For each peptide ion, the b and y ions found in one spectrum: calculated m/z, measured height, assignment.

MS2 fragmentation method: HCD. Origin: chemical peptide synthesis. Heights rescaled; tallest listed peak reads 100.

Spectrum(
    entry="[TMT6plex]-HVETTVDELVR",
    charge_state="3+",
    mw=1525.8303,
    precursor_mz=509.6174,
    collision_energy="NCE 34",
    peaks={175.119: (17, "y1"), 184.118: (7, "b1²⁺"), 233.652: (12, "b2²⁺"), 274.187: (9, "y2"), 298.174: (59, "b3²⁺"), 348.698: (26, "b4²⁺"), 365.708: (2, "y6²⁺"), 367.229: (91, "b1"), 387.271: (21, "y3"), 399.221: (7, "b5²⁺"), 448.756: (3, "b6²⁺"), 466.298: (39, "b2"), 506.269: (5, "b7²⁺"), 516.314: (41, "y4"), 595.340: (32, "b3"), 631.341: (100, "y5"), 696.388: (11, "b4"), 730.409: (41, "y6"), 797.435: (10, "b5"), 831.457: (20, "y7"), 896.504: (2, "b6"), 932.505: (18, "y8"), 1061.547: (3, "y9")}
)

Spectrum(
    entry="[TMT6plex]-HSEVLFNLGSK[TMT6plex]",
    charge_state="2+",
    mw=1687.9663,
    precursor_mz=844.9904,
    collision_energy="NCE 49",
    peaks={367.229: (74, "b1"), 376.276: (24, "y1"), 454.261: (46, "b2"), 463.308: (14, "y2"), 520.329: (19, "y3"), 583.304: (100, "b3"), 633.413: (9, "y4"), 682.372: (31, "b4"), 747.456: (4, "y5"), 795.456: (10, "b5"), 894.525: (3, "y6"), 942.525: (2, "b6"), 1056.568: (2, "b7")}
)

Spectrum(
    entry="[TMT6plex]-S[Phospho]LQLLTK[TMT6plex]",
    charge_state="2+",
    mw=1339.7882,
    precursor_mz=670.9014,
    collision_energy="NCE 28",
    peaks={376.276: (66, "y1"), 397.169: (74, "b1"), 477.323: (100, "y2"), 510.253: (12, "b2"), 590.407: (88, "y3"), 638.311: (52, "b3"), 703.492: (83, "y4"), 751.395: (45, "b4"), 831.550: (54, "y5"), 864.479: (32, "b5"), 944.634: (72, "y6")}
)

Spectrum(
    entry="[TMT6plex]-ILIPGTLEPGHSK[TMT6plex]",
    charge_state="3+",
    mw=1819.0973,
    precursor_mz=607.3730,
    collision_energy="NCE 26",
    peaks={300.687: (13, "y3²⁺"), 329.198: (3, "y4²⁺"), 343.254: (2, "b1"), 376.276: (4, "y1"), 377.724: (100, "y5²⁺"), 442.245: (5, "y6²⁺"), 456.338: (3, "b2"), 463.308: (14, "y2"), 498.787: (2, "y7²⁺"), 569.422: (27, "b3"), 600.367: (4, "y3"), 626.348: (7, "y10²⁺"), 657.388: (5, "y4"), 679.406: (7, "b11²⁺"), 682.890: (1, "y11²⁺"), 722.922: (2, "b12²⁺"), 723.497: (1, "b5"), 739.432: (1, "y12²⁺"), 754.441: (34, "y5"), 824.544: (10, "b6"), 883.484: (3, "y6"), 937.628: (5, "b7"), 1066.671: (28, "b8"), 1220.745: (2, "b10")}
)

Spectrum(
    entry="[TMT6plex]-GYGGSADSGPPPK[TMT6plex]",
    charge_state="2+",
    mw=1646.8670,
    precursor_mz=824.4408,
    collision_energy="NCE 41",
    peaks={287.192: (56, "b1"), 376.276: (70, "y1"), 450.255: (34, "b2"), 473.328: (73, "y2"), 507.276: (25, "b3"), 564.298: (25, "b4"), 570.381: (90, "y3"), 651.330: (45, "b5"), 667.434: (60, "y4"), 722.367: (24, "b6"), 724.456: (18, "y5"), 811.488: (28, "y6"), 837.394: (100, "b7"), 924.426: (30, "b8"), 981.448: (92, "b9"), 997.552: (5, "y8"), 1078.500: (10, "b10"), 1198.627: (4, "y11")}
)

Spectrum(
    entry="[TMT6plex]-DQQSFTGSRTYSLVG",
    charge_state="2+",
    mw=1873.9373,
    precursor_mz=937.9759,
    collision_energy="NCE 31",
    peaks={175.108: (5, "y2"), 345.197: (64, "b1"), 473.256: (19, "b2"), 601.314: (23, "b3"), 618.812: (16, "b9²⁺"), 669.336: (7, "b10²⁺"), 688.346: (12, "b4"), 750.868: (6, "b11²⁺"), 794.384: (35, "b12²⁺"), 835.415: (19, "b5"), 850.926: (84, "b13²⁺"), 882.468: (4, "y8"), 900.460: (100, "b14²⁺"), 936.462: (18, "b6"), 993.484: (5, "b7"), 1040.537: (11, "y10"), 1080.516: (5, "b8"), 1187.605: (12, "y11"), 1274.638: (22, "y12"), 1402.696: (11, "y13"), 1530.755: (22, "y14"), 1700.844: (3, "b13")}
)

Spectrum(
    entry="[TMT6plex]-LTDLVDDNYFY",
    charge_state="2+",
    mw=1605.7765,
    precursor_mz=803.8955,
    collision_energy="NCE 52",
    peaks={182.081: (3, "y1"), 343.254: (12, "b1"), 444.302: (7, "b2"), 559.329: (100, "b3"), 672.413: (20, "b4"), 771.481: (2, "b5"), 886.508: (3, "b6"), 1001.535: (3, "b7")}
)

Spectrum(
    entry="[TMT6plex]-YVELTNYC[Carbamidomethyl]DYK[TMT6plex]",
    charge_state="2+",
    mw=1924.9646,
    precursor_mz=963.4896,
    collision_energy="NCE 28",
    peaks={376.276: (28, "y1"), 393.234: (45, "b1"), 492.302: (33, "b2"), 539.339: (100, "y2"), 621.345: (41, "b3"), 654.366: (9, "y3"), 734.429: (27, "b4"), 814.397: (17, "y4"), 835.476: (17, "b5"), 949.519: (15, "b6"), 977.460: (13, "y5"), 1091.503: (14, "y6"), 1112.583: (9, "b7"), 1192.551: (22, "y7"), 1305.635: (12, "y8"), 1387.640: (31, "b9"), 1434.677: (12, "y9"), 1533.746: (9, "y10"), 1550.703: (2, "b10")}
)

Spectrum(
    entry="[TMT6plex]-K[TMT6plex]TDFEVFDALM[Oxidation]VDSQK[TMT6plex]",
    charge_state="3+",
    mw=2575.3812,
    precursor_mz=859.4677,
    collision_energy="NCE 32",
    peaks={376.276: (22, "y1"), 402.255: (29, "b3²⁺"), 475.789: (3, "b4²⁺"), 476.752: (3, "y6²⁺"), 504.334: (11, "y2"), 533.294: (2, "y7²⁺"), 540.310: (35, "b5²⁺"), 587.428: (3, "b1"), 589.845: (34, "b6²⁺"), 591.366: (38, "y3"), 663.379: (17, "b7²⁺"), 706.393: (51, "y4"), 720.892: (100, "b8²⁺"), 756.411: (94, "b9²⁺"), 803.503: (6, "b3"), 805.462: (38, "y5"), 812.953: (43, "b10²⁺"), 886.471: (22, "b11²⁺"), 936.005: (5, "b12²⁺"), 952.497: (15, "y6"), 993.518: (5, "b13²⁺"), 1065.581: (5, "y7"), 1079.614: (6, "b5"), 1136.618: (5, "y8"), 1178.682: (9, "b6"), 1251.645: (3, "y9"), 1325.751: (3, "b7"), 1398.714: (2, "y10"), 1440.777: (6, "b8"), 1511.815: (5, "b9"), 1624.899: (2, "b10")}
)

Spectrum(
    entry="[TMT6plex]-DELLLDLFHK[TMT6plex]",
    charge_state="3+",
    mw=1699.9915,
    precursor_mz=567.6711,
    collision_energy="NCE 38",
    peaks={257.171: (100, "y2²⁺"), 330.705: (25, "y3²⁺"), 345.197: (5, "b1"), 376.276: (74, "y1"), 387.247: (11, "y4²⁺"), 444.761: (4, "y5²⁺"), 474.240: (15, "b2"), 501.303: (2, "y6²⁺"), 513.335: (69, "y2"), 587.324: (38, "b3"), 660.403: (23, "y3"), 663.369: (1, "b9²⁺"), 700.408: (40, "b4"), 773.487: (4, "y4"), 813.492: (7, "b5"), 888.514: (6, "y5"), 928.519: (51, "b6"), 1001.598: (2, "y6"), 1041.603: (10, "b7"), 1188.671: (3, "b8")}
)